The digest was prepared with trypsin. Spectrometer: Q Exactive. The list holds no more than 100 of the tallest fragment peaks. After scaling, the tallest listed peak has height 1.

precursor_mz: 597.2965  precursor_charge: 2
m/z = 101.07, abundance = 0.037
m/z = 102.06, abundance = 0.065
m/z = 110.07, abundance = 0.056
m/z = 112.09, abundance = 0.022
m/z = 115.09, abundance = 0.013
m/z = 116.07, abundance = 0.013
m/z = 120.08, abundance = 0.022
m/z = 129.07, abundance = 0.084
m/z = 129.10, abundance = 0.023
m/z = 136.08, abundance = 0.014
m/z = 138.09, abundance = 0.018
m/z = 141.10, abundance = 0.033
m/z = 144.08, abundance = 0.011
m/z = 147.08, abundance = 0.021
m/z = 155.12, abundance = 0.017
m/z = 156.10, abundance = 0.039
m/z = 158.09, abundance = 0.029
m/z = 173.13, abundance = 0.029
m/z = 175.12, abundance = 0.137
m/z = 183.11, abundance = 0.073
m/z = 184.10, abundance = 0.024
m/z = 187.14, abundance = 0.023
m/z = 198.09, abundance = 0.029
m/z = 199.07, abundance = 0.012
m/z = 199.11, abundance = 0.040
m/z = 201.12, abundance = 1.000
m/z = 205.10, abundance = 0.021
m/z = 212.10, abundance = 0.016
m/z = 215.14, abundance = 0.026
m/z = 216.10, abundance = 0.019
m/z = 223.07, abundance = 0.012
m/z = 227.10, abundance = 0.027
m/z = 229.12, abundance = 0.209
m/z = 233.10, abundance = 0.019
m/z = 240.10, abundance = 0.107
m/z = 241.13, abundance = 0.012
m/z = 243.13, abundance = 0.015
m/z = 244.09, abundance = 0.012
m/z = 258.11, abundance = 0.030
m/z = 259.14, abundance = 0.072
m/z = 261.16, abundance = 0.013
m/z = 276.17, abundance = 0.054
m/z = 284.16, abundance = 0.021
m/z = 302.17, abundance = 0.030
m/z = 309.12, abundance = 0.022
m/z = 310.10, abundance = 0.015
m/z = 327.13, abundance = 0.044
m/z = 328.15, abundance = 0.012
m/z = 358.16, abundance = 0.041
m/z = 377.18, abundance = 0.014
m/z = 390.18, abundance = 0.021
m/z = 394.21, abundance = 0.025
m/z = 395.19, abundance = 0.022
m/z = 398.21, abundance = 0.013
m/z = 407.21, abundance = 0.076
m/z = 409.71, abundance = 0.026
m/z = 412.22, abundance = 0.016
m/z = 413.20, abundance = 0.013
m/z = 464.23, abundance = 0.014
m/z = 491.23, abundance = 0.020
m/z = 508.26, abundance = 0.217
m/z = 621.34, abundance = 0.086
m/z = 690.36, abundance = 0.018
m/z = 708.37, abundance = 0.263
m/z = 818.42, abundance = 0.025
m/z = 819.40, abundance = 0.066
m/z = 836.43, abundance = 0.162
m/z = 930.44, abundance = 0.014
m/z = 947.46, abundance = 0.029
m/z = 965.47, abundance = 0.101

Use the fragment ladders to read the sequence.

Charge 2+ and m/z 597.2965 put the neutral mass of the precursor at 1192.578 Da.

Here is the y series, read from the C-terminus and starting from water plus a proton (19.018):
y1 175.12: +156.10 = R
y2 276.17: +101.05 = T
y3 407.21: +131.04 = M
y4 508.26: +101.05 = T
y5 621.34: +113.08 = L/I
y6 708.37: +87.03 = S
y7 836.43: +128.06 = Q
y8 965.47: +129.04 = E
MH+ exceeds the last y ion by 228.12, corresponding to possibly D + L/I, or E + V

b series from the N-terminal end, starting value H+ (1.007):
b2 229.12: +228.11 = possibly D + L/I, or E + V, or M + P
b3 358.16: +129.04 = E

That gives {228.11}EQSLTMTR; these steps do not settle the rest. L is written for L/I.

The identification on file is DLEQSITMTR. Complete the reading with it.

DL accounts for the 228.11 gap (calc. 228.111).
Total: 1192.576 Da calculated, 1192.578 Da from the precursor.

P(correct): 99%
Assignments: 101.07 is immonium Q, 102.06 is immonium E, 112.09 is immonium R-NH3, 158.09 is y1-NH3, 175.12 is y1, 187.14 is internal IT-CO, 198.09 is internal QS-H2O, 201.12 is a2, 205.10 is internal TM-CO, 215.14 is internal IT, 216.10 is internal QS, 229.12 is b2, 233.10 is internal TM, 240.10 is internal EQ-H2O, 243.13 is internal LE, 258.11 is internal EQ, 259.14 is y2-NH3, 276.17 is y2, 302.17 is y5-H2O 2+, 358.16 is b3, 390.18 is y3-NH3, 407.21 is y3, 409.71 is y7-H2O 2+, 491.23 is y4-NH3, 508.26 is y4, 621.34 is y5, 690.36 is y6-H2O, 708.37 is y6, 818.42 is y7-H2O, 819.40 is y7-NH3, 836.43 is y7, 947.46 is y8-H2O, 965.47 is y8